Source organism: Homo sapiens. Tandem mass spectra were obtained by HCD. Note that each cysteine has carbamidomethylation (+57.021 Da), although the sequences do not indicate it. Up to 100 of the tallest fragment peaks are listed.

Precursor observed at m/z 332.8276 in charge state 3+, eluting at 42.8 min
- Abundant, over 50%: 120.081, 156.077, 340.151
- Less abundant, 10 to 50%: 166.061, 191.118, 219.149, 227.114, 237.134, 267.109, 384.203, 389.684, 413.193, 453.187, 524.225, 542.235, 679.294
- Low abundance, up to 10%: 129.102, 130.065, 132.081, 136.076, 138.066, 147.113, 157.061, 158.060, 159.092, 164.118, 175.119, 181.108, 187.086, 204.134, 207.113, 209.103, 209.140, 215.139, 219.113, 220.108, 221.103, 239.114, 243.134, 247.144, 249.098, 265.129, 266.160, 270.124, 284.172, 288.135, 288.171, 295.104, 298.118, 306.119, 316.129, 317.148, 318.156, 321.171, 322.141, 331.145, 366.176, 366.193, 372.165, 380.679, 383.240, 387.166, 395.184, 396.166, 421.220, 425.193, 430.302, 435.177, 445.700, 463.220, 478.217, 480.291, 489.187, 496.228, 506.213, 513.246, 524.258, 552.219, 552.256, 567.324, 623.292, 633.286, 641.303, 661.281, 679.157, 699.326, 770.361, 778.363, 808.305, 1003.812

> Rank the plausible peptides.
AFVHEWAH
Match confidence: 0.99

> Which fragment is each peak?
156.077 [y1] | 227.114 [y2] | 413.193 [y3] | 542.235 [y4] | 679.294 [y5] | 340.151 [y5++] | 778.363 [y6] | 389.684 [y6++] | 463.220 [y7++] | 219.113 [b2] | 770.361 [b6] | 138.066 [y1-H2O] | 209.103 [y2-H2O] | 395.184 [y3-H2O] | 524.225 [y4-H2O] | 661.281 [y5-H2O] | 331.145 [y5-H2O++] | 380.679 [y6-H2O++] | 191.118 [a2] | 209.140 [internal-VH-CO] | 219.149 [internal-FV-CO] | 237.134 [internal-VH] | 239.114 [internal-HE-CO] | 247.144 [internal-FV] | 249.098 [internal-HE-H2O] | 267.109 [internal-HE] | 288.135 [internal-EW-CO] | 298.118 [internal-EW-H2O] | 316.129 [internal-EW] | 366.176 [internal-VHE] | 384.203 [internal-FVH] | 387.166 [internal-EWA] | 435.177 [internal-HEW-H2O] | 453.187 [internal-HEW] | 513.246 [internal-FVHE] | 552.256 [internal-VHEW] | 120.081 [immonium F] | 159.092 [immonium W]

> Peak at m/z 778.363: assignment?
That peak, m/z 778.363, is y6: the last 6 residues (VHEWAH), charge 1+.

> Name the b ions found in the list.
b2 and b6.

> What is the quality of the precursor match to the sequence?
Theoretical m/z = 332.8277, thus error = -0.4 ppm.